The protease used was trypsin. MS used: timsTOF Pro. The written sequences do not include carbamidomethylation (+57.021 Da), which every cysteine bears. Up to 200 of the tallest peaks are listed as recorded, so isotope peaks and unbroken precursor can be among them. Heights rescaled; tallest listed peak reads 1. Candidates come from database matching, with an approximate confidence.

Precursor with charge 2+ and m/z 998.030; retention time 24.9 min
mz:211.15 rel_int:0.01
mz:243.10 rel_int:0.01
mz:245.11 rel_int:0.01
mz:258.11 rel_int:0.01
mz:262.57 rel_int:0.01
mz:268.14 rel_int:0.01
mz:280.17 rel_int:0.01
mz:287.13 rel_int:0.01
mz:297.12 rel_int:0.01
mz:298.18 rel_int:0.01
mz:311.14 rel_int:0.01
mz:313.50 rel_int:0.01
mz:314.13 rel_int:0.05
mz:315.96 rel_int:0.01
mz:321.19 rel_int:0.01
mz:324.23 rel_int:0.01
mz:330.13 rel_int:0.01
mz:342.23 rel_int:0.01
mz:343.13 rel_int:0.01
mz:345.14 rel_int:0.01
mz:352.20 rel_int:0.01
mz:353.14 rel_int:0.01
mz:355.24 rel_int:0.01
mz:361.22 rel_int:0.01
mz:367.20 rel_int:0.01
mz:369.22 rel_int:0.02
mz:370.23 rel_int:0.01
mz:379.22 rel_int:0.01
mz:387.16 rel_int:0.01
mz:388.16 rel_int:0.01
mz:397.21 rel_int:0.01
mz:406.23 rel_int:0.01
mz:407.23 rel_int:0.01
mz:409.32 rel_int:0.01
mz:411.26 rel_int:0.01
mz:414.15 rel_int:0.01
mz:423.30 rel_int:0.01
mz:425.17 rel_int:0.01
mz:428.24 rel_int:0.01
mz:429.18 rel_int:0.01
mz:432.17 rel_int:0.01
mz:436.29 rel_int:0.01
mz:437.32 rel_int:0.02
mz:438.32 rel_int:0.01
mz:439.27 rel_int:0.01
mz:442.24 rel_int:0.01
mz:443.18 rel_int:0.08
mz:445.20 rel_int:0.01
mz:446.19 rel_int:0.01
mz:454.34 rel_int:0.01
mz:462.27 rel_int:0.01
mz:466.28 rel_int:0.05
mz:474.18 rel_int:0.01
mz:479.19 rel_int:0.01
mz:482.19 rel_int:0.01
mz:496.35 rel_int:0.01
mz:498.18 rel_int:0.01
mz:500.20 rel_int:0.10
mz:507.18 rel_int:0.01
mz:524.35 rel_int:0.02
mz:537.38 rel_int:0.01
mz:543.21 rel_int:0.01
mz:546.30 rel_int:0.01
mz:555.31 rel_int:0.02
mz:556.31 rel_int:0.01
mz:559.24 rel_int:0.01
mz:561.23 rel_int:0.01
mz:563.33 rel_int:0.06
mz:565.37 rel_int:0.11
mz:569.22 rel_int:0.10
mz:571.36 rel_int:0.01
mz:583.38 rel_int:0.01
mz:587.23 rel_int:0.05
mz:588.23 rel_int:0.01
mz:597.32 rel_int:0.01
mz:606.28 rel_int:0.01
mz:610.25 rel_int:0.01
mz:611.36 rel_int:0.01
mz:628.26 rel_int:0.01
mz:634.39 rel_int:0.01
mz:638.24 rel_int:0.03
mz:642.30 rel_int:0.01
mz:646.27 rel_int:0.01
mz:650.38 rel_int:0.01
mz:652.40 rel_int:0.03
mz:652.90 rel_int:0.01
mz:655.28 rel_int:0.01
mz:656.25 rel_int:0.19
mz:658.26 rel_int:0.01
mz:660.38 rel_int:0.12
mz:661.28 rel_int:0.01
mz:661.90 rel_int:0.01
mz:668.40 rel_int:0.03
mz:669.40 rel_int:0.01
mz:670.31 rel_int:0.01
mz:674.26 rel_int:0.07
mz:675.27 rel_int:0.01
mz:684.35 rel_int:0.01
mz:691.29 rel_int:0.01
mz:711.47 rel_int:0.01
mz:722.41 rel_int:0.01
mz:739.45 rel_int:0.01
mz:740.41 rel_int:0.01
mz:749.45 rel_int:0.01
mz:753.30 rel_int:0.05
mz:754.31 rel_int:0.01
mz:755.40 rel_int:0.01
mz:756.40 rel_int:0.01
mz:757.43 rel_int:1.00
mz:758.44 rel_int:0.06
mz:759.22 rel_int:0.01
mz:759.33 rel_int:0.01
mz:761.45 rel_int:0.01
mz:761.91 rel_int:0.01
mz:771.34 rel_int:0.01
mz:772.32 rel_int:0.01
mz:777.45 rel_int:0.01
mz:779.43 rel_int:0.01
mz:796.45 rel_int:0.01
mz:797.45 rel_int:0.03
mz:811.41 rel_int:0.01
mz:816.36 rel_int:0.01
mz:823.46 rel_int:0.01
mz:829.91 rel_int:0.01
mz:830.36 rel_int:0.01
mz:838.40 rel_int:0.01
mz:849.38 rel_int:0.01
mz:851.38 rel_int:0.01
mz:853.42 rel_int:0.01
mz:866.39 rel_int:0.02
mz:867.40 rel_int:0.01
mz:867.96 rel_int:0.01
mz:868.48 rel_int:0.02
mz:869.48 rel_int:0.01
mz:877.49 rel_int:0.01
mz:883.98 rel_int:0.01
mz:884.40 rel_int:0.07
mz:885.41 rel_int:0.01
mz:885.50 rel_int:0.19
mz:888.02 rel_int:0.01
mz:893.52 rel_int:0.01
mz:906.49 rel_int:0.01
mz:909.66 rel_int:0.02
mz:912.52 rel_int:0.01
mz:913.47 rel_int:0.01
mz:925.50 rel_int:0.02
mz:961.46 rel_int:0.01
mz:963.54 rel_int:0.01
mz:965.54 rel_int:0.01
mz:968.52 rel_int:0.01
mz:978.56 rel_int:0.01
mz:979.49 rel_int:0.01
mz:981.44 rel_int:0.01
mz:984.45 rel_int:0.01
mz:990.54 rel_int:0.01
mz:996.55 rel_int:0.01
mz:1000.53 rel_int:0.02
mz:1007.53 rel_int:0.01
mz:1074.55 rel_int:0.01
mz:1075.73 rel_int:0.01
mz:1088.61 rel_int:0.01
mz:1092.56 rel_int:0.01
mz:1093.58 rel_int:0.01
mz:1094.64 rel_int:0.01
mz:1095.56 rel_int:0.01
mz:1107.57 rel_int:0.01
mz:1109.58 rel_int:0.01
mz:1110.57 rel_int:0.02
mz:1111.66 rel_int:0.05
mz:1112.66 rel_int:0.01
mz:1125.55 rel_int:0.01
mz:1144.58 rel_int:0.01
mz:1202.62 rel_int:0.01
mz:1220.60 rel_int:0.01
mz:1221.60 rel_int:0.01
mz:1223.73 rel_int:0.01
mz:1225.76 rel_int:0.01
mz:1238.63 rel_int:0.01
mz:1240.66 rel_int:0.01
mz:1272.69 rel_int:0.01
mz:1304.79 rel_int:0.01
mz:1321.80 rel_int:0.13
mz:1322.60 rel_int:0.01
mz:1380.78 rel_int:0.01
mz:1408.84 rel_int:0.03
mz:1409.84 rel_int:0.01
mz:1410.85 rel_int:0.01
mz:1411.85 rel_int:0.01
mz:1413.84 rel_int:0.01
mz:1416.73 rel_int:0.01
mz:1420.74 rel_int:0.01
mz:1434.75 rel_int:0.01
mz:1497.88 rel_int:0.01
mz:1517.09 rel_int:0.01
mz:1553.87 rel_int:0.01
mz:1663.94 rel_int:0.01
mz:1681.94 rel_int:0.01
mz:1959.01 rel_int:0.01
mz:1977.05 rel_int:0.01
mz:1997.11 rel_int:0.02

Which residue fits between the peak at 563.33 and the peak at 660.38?
The difference is 97.05, which corresponds to proline (P), residue mass 97.05.

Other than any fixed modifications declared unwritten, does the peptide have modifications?
Yes, it is modified: acetylation on the N-terminus.

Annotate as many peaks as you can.
y3 +PPR (369.22) | y4 +P (466.28) | y5 +P (563.33) | y6 +P (660.38) | y7 +P (757.43) | y8 +Q (885.50) | y10 +LL (1111.66) | y12 +PL (1321.80) | y13 +S (1408.84) | y16 +EGS (1681.94) | b2 +[+42.0106]-AE (243.10) | b3 +A (314.13) | b4 +E (443.18) | b5 +G (500.20) | b6 +S (587.23) | b7 +S (674.26) | b9 +PL (884.40) | b11 +LL (1110.57) | b12 +Q (1238.63) | y3-NH3 (352.20) | y5-NH3 (546.30) | y7-NH3 (740.41) | y8-NH3 (868.48) | y10-NH3 (1094.64) | y12-NH3 (1304.79) | b4-H2O (425.17) | b5-H2O (482.19) | b6-H2O (569.22) | b7-H2O (656.25) | b8-H2O (753.30) | b9-H2O (866.39) | b11-H2O (1092.56) | a7 (646.27) | int AEG (258.11) | int PLL (324.23) | int EAE (330.13) | int AEGS (345.14) | int SPLL (411.26) | int PLLL (437.32) | int PLLLQ (565.37) | y3 13C (370.23) | int PLLL 13C (438.32) | b6 13C (588.23) | b8-H2O 13C (754.31) | y7 13C (758.44) | b9-H2O 13C (867.40) | y8-NH3 13C (869.48) | b9 13C (885.41) | b11-H2O 13C (1093.58) | y10 13C (1112.66) | y13 13C (1409.84) | y13 13C2 (1410.85) | y13 13C3 (1411.85)

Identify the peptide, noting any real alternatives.
[+42.0106]-AEAEGSSPLLLQPPPPPPR, 99%

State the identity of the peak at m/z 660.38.
m/z 660.38 is identified as y6, representing the last 6 residues (PPPPPR), charge 1+.

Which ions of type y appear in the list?
y3, y4, y5, y6, y7, y8, y10, y12, y13 and y16.